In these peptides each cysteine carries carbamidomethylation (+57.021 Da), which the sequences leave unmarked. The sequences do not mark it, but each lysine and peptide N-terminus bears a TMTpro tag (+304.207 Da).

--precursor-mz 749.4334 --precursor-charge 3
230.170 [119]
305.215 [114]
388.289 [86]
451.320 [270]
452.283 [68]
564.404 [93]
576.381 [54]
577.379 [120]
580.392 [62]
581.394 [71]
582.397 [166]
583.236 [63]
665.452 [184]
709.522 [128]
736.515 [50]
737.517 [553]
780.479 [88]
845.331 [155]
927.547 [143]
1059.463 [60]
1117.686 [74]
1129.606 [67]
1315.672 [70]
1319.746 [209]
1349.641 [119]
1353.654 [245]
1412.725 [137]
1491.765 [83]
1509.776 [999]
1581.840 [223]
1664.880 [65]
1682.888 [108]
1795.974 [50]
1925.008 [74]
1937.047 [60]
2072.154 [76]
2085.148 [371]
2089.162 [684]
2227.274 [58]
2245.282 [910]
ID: KPPGESDFDTIK - 0.99
PTMs: only the fixed ones
Molecular formula: C83[13C]21H167N17[15N]6O30
Precursor mass error: +0.3 ppm
Matched intensity: 51%
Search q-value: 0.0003
Order taken from the database: G4-E5, S6-D7
Peak labels: 1509.776 y11 | 737.517 b1 | 451.320 y1 | 1581.840 b9 | 1319.746 b7 | 665.452 y3 | 927.547 y5 | 1412.725 y10 | 709.522 a1 | 305.215 intact tag | 1682.888 b10 | 564.404 y2 | 780.479 y4 | 1491.765 y11-H2O | 1117.686 b5 | 1315.672 y9 | 1129.606 y7 | 1664.880 b10-H2O | 583.236 PPGESD internal | 1795.974 b11

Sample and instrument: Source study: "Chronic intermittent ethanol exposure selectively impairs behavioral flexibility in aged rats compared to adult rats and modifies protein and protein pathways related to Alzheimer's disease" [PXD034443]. Sampled organism(s): Rattus norvegicus. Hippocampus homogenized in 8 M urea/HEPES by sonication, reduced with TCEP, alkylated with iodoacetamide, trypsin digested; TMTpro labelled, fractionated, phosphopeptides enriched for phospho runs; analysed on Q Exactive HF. Conditions of this sample: material: hippocampus; time: young adult (8 weeks old at start); tmt mix: ethanol gavage and water gavage rats; fraction: 4. Digestion was done with trypsin. Spectra were acquired on Q Exactive HF.